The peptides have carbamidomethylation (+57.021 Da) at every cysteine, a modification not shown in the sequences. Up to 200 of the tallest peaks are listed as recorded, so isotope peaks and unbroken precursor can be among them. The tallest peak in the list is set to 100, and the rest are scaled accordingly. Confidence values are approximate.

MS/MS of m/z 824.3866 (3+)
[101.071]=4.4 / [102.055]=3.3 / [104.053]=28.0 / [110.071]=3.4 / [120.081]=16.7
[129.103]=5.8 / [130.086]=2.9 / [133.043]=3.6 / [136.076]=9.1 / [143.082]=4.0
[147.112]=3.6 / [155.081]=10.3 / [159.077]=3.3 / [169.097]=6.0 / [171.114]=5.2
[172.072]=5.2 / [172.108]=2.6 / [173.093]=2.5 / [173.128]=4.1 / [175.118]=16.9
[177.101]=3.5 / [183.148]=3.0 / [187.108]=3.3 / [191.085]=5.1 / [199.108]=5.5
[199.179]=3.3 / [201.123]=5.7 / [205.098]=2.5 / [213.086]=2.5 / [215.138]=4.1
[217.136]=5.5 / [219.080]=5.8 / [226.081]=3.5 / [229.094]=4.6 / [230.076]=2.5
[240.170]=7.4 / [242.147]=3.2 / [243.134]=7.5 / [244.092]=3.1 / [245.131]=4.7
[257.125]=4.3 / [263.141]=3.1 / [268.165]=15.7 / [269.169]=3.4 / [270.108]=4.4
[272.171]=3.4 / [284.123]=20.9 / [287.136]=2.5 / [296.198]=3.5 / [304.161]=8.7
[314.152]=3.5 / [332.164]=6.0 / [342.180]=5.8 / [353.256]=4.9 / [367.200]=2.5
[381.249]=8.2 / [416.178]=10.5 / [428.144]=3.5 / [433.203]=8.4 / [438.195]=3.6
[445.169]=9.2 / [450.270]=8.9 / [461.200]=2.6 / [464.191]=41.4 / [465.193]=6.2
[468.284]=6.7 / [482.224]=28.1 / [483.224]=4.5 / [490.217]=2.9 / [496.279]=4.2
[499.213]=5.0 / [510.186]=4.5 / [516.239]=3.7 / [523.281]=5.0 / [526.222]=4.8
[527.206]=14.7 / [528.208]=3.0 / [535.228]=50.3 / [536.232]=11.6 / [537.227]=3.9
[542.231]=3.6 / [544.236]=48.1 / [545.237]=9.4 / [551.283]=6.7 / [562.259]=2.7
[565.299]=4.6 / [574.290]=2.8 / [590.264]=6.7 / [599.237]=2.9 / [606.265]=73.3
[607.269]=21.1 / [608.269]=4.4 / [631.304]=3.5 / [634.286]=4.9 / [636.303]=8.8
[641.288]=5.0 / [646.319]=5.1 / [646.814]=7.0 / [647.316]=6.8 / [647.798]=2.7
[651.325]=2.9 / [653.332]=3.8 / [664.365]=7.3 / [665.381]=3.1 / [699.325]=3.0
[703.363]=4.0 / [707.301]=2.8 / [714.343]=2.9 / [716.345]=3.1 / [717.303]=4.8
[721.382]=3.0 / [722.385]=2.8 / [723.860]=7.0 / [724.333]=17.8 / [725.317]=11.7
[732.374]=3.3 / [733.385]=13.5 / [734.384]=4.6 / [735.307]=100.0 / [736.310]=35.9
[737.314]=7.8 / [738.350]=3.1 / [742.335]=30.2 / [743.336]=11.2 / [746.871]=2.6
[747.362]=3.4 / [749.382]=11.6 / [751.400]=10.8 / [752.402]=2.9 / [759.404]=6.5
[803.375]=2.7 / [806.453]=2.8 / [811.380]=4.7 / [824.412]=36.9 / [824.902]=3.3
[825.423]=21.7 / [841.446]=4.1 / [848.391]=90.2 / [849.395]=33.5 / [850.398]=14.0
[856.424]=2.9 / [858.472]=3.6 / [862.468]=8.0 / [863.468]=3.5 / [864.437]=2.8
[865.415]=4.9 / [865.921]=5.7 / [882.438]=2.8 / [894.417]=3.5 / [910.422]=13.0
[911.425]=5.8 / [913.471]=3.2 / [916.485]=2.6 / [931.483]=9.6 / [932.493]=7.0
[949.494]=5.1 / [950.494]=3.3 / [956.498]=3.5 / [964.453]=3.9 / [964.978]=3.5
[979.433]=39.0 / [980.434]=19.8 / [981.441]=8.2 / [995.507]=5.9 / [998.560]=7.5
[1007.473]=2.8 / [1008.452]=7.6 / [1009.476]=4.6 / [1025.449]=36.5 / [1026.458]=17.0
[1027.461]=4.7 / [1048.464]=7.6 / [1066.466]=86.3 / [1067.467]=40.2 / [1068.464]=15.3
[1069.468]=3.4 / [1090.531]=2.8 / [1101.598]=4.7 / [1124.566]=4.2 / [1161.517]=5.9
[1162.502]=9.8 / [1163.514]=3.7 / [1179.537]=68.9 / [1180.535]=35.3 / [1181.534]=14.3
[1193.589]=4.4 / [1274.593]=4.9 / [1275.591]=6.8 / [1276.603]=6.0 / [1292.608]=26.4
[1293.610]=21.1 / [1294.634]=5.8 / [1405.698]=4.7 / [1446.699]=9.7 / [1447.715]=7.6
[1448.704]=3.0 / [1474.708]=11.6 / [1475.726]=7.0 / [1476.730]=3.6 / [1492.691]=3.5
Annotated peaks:
- y1, 175.118
- y2, 304.161
- y3, 464.191
- y4, 535.228
- y5, 606.265
- y6, 735.307
- y7, 848.391
- y8, 979.433
- y8++, 490.217
- y9, 1066.466
- y11++, 646.814
- y13, 1446.699
- y13++, 723.860
- y16++, 865.415
- b2, 187.108
- b4, 416.178
- b5, 544.236
- b6, 641.288
- b7, 742.335
- b9, 910.422
- b10, 1025.449
- b12, 1179.537
- b13, 1292.608
- b14, 1405.698
- y2-NH3, 287.136
- y6-H2O, 717.303
- b2-H2O, 169.097
- b3-H2O, 284.123
- b5-H2O, 526.222
- b5-NH3, 527.206
- b12-H2O, 1161.517
- b12-NH3, 1162.502
- b13-H2O, 1274.593
- b13-NH3, 1275.591
- b15-H2O, 1474.708
- a5, 516.239
- a7, 714.343
- int. AA, 143.082
- int. PG, 155.081
- int. GL, 171.114
- int. LS-CO, 173.128
- int. SM-CO, 191.085
- int. PT, 199.108
- int. LS, 201.123
- int. DP, 213.086
- int. LE-CO, 215.138
- int. ML-CO, 217.136
- int. SM, 219.080
- int. DN, 230.076
- int. LE, 243.134
- int. ML, 245.131
- int. PGL, 268.165
- int. DPG, 270.108
- int. LSM-H2O, 314.152
- int. LSM, 332.164
- int. PGLL, 381.249
- int. PADPG, 438.195
- int. SDNQ, 445.169
- int. PGLLS, 468.284
- int. PTPAD, 482.224
- int. PADPGL, 551.283
- Imm-Q, 101.071
- Imm-E, 102.055
- Imm-M, 104.053
- Imm-C(cam), 133.043
- int. PGL 13C, 269.169
- y3 13C, 465.193
- int. PTPAD 13C, 483.224
- b5-NH3 13C, 528.208
- y4 13C, 536.232
- b5 13C, 545.237
- y5 13C, 607.269
- y5 13C2, 608.269
- y11++ 13C, 647.316
- y6 13C, 736.310
- y6 13C2, 737.314
- b7 13C, 743.336
- y7 13C, 849.395
- y7 13C2, 850.398
- y16++ 13C, 865.921
- b9 13C, 911.425
- y8 13C, 980.434
- y8 13C2, 981.441
- b10 13C, 1026.458
- b10 13C2, 1027.461
- y9 13C, 1067.467
- y9 13C2, 1068.464
- y9 13C3, 1069.468
- b12-NH3 13C, 1163.514
- b12 13C, 1180.535
- b12 13C2, 1181.534
- b13-NH3 13C, 1276.603
- b13 13C, 1293.610
- y13 13C, 1447.715
Hits:
  VSDNQPTPADPGLLSMLEAACER (confidence 0.99)
PTMs: only the fixed ones; Formula: C102H167N29O38S2; Error: -3.6 ppm; Bonds covered: 18 of 22; From protein: N-carbamoyl-L-amino acid hydrolase (amaB, Q1MME4); Species: Rhizobium johnstonii; Measured neutral mass: 2470.138 Da

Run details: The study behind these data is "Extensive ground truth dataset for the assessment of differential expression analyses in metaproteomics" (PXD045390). The enzyme used for digestion was trypsin. Measured on Orbitrap Exploris 480 (HCD).